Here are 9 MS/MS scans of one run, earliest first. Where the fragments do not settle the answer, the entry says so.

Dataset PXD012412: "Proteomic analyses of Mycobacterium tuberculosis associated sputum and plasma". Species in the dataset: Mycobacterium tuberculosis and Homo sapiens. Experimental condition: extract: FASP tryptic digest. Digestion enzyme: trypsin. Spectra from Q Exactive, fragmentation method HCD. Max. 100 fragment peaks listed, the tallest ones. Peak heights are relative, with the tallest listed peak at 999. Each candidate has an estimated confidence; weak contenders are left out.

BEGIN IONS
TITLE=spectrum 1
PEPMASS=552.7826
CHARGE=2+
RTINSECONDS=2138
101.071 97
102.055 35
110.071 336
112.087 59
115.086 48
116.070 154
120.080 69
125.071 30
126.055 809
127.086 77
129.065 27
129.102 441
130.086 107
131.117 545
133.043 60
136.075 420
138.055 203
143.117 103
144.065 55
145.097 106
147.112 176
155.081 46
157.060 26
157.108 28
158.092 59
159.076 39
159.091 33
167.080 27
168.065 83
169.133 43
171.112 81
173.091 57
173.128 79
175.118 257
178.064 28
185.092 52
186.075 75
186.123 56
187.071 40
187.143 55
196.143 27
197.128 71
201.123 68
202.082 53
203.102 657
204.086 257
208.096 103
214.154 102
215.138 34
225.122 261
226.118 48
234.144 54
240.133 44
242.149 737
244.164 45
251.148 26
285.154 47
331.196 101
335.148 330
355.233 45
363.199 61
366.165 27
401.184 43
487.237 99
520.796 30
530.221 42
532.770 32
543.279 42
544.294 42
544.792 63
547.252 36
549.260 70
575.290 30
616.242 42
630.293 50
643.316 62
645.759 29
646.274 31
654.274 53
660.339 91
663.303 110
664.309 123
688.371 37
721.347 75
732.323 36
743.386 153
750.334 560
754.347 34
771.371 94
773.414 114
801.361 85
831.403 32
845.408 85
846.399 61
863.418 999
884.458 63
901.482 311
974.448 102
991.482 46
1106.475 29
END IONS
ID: LQLSNGN(+203.08)R [85%]
What each peak is: 101.071 -> Q immonium; 112.087 -> R-NH3 immonium; 157.108 -> y1-H2O; 158.092 -> y1-NH3; 175.118 -> y1; 214.154 -> a2; 225.122 -> b2-NH3; 242.149 -> b2; 355.233 -> b3; 487.237 -> y7-H2O++; 549.260 -> y3; 646.274 -> y4-NH3; 663.303 -> y4; 732.323 -> y5-H2O; 750.334 -> y5; 845.408 -> y6-H2O; 846.399 -> y6-NH3; 863.418 -> y6; 974.448 -> y7-NH3; 991.482 -> y7

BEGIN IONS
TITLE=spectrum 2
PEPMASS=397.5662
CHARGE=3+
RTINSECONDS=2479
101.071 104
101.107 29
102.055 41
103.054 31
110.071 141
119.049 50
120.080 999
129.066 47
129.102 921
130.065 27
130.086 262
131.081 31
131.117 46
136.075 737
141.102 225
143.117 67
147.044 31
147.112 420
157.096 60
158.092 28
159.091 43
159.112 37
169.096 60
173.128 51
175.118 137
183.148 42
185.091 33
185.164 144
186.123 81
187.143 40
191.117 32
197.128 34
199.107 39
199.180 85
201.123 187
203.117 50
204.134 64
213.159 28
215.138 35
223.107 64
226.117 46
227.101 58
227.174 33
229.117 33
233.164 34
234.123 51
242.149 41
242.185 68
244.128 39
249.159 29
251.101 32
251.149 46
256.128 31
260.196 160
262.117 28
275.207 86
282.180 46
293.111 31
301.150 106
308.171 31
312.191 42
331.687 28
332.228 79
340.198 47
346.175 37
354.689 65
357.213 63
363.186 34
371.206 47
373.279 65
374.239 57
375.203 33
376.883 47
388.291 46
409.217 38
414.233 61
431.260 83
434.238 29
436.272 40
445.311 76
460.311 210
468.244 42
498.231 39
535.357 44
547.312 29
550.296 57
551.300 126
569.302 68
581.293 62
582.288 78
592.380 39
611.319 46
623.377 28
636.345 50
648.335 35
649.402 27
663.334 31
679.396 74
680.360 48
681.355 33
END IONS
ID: K(+57.02)DLQNFLKK [40%]; KDLQNFLK(+57.02)K [25%]; (+57.02)-KDLQNFLKK [5%]
Localization is not certain.
What each peak is for the leading candidate: 101.071 -> Q immonium; 101.107 -> K immonium; 120.080 -> F immonium; 129.102 -> y1-H2O; 130.086 -> y1-NH3; 147.112 -> y1; 199.107 -> b3-NH3++; 275.207 -> y2; 301.150 -> b2; 375.203 -> int NFL; 388.291 -> y3; 414.233 -> b3; 535.357 -> y4; 649.402 -> y5

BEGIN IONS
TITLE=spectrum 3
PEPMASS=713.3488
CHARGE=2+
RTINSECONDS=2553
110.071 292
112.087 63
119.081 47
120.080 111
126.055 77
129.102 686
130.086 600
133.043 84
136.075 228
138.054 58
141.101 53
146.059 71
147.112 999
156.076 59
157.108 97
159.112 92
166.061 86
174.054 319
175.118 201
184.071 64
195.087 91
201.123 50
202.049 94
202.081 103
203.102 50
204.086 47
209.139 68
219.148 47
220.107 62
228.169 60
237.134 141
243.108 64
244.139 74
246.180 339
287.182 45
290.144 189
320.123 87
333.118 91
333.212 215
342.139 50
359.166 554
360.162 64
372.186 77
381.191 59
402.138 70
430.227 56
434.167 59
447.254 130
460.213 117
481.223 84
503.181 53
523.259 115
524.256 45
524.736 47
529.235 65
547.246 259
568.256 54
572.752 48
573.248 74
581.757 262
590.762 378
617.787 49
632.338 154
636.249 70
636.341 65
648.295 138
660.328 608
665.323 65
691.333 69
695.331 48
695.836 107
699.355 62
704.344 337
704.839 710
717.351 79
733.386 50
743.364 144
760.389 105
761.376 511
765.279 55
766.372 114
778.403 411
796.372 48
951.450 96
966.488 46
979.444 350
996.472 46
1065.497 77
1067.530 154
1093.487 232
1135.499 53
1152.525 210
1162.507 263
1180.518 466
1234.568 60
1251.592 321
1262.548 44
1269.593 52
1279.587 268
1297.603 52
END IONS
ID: RSDTSLTW(+31.99)NSVK [90%]
What each peak is: 112.087 -> R-NH3 immonium; 129.102 -> y1-H2O; 130.086 -> y1-NH3; 147.112 -> y1; 184.071 -> int NS-H2O; 201.123 -> int SL; 202.081 -> int NS; 228.169 -> y2-H2O; 244.139 -> b2; 246.180 -> y2; 320.123 -> int TW(+31.99); 333.118 -> int W(+31.99)N; 333.212 -> y3; 342.139 -> b3-NH3; 359.166 -> b3; 372.186 -> b7-H2O++; 381.191 -> b7++; 430.227 -> y4-NH3; 434.167 -> int TW(+31.99)N; 447.254 -> y4; 460.213 -> b4; 481.223 -> b8-H2O++; 529.235 -> b5-H2O; 547.246 -> b5; 581.757 -> b10-H2O++; 590.762 -> b10++; 632.338 -> a6; 648.295 -> y5-NH3; 660.328 -> b6; 665.323 -> y5; 704.344 -> precursor-H2O++; 704.839 -> precursor-NH3++; 733.386 -> a7; 743.364 -> b7-H2O; 761.376 -> b7; 766.372 -> y6; 951.450 -> a8; 966.488 -> y8; 979.444 -> b8; 1065.497 -> a9; 1067.530 -> y9; 1093.487 -> b9; 1152.525 -> a10; 1162.507 -> b10-H2O; 1180.518 -> b10; 1251.592 -> a11; 1269.593 -> y11; 1279.587 -> b11

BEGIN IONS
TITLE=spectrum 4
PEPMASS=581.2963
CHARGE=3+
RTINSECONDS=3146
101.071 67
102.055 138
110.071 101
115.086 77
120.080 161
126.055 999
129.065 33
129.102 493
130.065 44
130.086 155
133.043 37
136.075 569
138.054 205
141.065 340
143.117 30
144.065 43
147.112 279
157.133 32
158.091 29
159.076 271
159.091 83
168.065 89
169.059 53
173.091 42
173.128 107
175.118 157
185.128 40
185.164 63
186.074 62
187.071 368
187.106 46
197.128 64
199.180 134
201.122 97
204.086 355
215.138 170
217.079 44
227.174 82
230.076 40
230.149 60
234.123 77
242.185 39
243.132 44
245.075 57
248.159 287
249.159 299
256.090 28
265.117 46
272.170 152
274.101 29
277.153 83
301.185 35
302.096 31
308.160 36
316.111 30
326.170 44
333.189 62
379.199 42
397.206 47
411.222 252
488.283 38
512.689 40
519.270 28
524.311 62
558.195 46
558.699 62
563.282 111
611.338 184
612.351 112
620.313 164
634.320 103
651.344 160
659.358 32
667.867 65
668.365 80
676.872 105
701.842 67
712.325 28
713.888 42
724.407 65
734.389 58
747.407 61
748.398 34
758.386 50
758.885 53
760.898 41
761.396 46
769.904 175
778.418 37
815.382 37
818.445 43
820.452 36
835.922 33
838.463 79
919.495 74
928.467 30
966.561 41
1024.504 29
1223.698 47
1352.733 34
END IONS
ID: ADEGS(+203.08)LKNISIYTK [85%]
What each peak is: 102.055 -> E immonium; 129.102 -> y1-H2O; 130.086 -> y1-NH3; 136.075 -> Y immonium; 147.112 -> y1; 159.076 -> a2; 169.059 -> b2-H2O; 187.071 -> b2; 230.149 -> y2-H2O; 248.159 -> y2; 302.096 -> int DEG; 316.111 -> b3; 411.222 -> y3; 524.311 -> y4; 611.338 -> y5; 676.872 -> y10-NH3++; 713.888 -> y11++; 769.904 -> y12-NH3++; 778.418 -> y12++; 820.452 -> y7-H2O; 835.922 -> y13++; 838.463 -> y7; 966.561 -> y8; 1352.733 -> y10-NH3

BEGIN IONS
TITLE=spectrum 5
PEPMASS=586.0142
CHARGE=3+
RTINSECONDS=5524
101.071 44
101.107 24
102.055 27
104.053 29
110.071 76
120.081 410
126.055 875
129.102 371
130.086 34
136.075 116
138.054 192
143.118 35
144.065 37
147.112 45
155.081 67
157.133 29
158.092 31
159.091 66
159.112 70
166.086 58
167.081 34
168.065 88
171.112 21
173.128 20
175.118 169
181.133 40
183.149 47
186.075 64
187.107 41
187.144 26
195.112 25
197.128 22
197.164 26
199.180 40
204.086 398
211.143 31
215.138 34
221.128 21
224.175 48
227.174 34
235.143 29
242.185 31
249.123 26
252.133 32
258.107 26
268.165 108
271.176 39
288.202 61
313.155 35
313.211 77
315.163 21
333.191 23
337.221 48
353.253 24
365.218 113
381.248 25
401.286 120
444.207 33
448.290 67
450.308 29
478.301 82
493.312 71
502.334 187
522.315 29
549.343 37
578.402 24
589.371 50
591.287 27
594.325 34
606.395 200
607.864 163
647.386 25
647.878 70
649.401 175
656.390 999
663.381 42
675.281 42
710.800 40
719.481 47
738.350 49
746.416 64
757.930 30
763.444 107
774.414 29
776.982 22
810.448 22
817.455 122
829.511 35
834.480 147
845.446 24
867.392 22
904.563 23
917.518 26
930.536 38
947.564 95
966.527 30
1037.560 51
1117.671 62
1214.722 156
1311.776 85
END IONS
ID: unassigned

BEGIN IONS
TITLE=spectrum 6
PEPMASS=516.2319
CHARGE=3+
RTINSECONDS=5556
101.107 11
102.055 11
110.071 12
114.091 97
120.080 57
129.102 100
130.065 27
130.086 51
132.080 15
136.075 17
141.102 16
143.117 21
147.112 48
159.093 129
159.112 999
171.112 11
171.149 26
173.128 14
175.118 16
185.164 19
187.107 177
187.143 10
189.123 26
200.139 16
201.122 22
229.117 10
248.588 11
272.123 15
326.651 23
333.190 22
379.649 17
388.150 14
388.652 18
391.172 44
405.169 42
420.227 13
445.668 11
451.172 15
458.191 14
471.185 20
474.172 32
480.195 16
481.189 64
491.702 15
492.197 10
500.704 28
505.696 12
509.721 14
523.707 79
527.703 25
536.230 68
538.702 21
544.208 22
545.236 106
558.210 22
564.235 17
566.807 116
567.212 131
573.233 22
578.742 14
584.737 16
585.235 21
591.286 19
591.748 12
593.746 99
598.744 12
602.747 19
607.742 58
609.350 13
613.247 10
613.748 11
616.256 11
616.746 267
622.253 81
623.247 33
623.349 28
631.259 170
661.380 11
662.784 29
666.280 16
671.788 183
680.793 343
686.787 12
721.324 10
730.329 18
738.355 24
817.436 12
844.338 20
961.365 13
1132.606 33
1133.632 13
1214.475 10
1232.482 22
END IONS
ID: SVVGDALEFGNSWK and a calcium ion in place of two protons (+37.947 Da), position not fixed by the fragments [90%]
What each peak is: 101.107 -> K immonium; 120.080 -> F immonium; 129.102 -> y1-H2O; 130.086 -> y1-NH3; 147.112 -> y1; 159.093 -> W immonium; 159.112 -> a2; 187.107 -> b2; 272.123 -> int VGD; 333.190 -> y2; 420.227 -> y3; 509.721 -> y8++; 536.230 -> y9-H2O++; 545.236 -> y9++; 591.286 -> y5; 593.746 -> y10-H2O++; 602.747 -> y10++; 622.253 -> y11-H2O++; 631.259 -> y11++; 671.788 -> y12-H2O++; 680.793 -> y12++; 721.324 -> y6-NH3; 730.329 -> y13++; 738.355 -> y6

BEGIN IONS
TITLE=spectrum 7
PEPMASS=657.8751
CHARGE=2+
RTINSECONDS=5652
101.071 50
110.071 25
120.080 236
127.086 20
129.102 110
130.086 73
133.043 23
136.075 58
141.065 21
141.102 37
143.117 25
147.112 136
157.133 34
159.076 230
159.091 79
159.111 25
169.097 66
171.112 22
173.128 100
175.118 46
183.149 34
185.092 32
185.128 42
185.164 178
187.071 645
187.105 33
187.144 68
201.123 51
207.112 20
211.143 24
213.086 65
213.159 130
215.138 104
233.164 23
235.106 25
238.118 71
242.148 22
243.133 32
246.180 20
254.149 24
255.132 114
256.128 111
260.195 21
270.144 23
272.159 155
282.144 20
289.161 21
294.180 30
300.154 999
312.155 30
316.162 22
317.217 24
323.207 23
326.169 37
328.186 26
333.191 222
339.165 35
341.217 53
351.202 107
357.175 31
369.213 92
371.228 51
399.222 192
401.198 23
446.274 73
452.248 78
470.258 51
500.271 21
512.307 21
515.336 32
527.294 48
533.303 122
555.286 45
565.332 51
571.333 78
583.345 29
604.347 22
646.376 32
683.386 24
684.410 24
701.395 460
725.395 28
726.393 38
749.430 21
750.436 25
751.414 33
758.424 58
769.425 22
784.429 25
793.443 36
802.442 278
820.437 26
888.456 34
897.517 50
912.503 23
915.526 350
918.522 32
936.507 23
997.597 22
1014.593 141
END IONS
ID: DALVLTPASLWK at M+1 [90%]
What each peak is: 129.102 -> y1-H2O; 130.086 -> y1-NH3; 141.102 -> int PA-CO; 147.112 -> y1; 157.133 -> int AL-CO; 159.076 -> a2; 159.091 -> W immonium; 169.097 -> int PA; 173.128 -> int SL-CO; 185.128 -> int AL; 185.164 -> int LV-CO; 187.071 -> b2; 187.144 -> int LT-CO; 201.123 -> int SL; 213.159 -> int LV; 215.138 -> int LT; 238.118 -> int PAS-H2O; 256.128 -> int PAS; 270.144 -> int TPA; 272.159 -> a3; 282.144 -> b3-H2O; 300.154 -> b3; 316.162 -> y2-NH3; 333.191 -> y2; 351.202 -> y6++; 357.175 -> int TPAS; 369.213 -> int PASL; 371.228 -> a4; 399.222 -> b4; 446.274 -> y3; 512.307 -> b5; 533.303 -> y4; 604.347 -> y5; 683.386 -> y6-H2O; 701.395 -> y6; 784.429 -> y7-H2O; 802.442 -> y7; 897.517 -> y8-H2O; 915.526 -> y8; 1014.593 -> y9

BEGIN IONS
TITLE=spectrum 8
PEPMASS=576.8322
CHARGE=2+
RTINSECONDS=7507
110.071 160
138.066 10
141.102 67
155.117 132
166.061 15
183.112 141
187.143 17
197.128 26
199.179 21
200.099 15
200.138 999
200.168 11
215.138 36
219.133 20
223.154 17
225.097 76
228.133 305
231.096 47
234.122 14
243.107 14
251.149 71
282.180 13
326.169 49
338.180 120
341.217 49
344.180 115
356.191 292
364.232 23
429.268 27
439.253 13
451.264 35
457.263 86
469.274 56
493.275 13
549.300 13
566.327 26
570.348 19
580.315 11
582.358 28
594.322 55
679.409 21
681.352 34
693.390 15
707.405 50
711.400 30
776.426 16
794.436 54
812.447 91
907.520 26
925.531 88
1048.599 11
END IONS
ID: NIITEIIHSI [99%]
What each peak is: 110.071 -> H immonium; 187.143 -> int IT-CO; 197.128 -> int IT-H2O; 200.138 -> a2; 215.138 -> int IT; 219.133 -> y2; 223.154 -> int IH-CO; 225.097 -> int HS; 228.133 -> b2; 231.096 -> int TE; 251.149 -> int IH; 326.169 -> int ITE-H2O; 338.180 -> y3-H2O; 341.217 -> b3; 344.180 -> int ITE; 356.191 -> y3; 364.232 -> int IIH; 451.264 -> y4-H2O; 457.263 -> int IITE; 469.274 -> y4; 493.275 -> int EIIH; 582.358 -> y5; 693.390 -> y6-H2O; 711.400 -> y6; 794.436 -> y7-H2O; 812.447 -> y7; 907.520 -> y8-H2O; 925.531 -> y8

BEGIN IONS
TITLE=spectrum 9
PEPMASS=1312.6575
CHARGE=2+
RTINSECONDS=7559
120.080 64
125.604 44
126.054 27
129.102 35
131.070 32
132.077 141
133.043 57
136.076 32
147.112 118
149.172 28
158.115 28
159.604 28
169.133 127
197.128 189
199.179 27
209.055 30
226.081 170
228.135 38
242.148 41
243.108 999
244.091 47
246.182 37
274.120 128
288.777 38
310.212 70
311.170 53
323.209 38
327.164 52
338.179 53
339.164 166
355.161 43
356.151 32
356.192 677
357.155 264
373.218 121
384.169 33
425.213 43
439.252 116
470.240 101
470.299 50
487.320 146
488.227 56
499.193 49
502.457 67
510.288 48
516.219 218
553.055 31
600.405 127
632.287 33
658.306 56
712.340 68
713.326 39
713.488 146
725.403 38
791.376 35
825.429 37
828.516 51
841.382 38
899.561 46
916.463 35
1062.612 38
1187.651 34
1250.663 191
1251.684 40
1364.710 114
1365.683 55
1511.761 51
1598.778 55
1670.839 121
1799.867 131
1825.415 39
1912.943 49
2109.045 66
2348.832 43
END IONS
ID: NQLC(+57.02)PVIEASFN(+0.98)GMYADLLQLVK [75%]
What each peak is: 120.080 -> F immonium; 129.102 -> y1-H2O; 133.043 -> C(cam) immonium; 136.076 -> Y immonium; 147.112 -> y1; 169.133 -> int PV-CO; 197.128 -> int PV; 226.081 -> b2-NH3; 242.148 -> int QL; 243.108 -> b2; 246.182 -> y2; 274.120 -> int LC(+57.02); 310.212 -> int PVI; 338.179 -> b3-H2O; 339.164 -> b3-NH3; 356.192 -> b3; 357.155 -> int C(+57.02)PV; 439.252 -> int PVIE; 470.240 -> int LC(+57.02)PV; 470.299 -> y4-NH3; 487.320 -> y4; 488.227 -> a4; 499.193 -> b4-NH3; 510.288 -> int PVIEA; 516.219 -> b4; 600.405 -> y5; 712.340 -> b6; 713.488 -> y6; 825.429 -> b7; 828.516 -> y7; 899.561 -> y8; 1062.612 -> y9; 1250.663 -> y11; 1365.683 -> y12; 1670.839 -> y15; 1799.867 -> y16; 1912.943 -> y17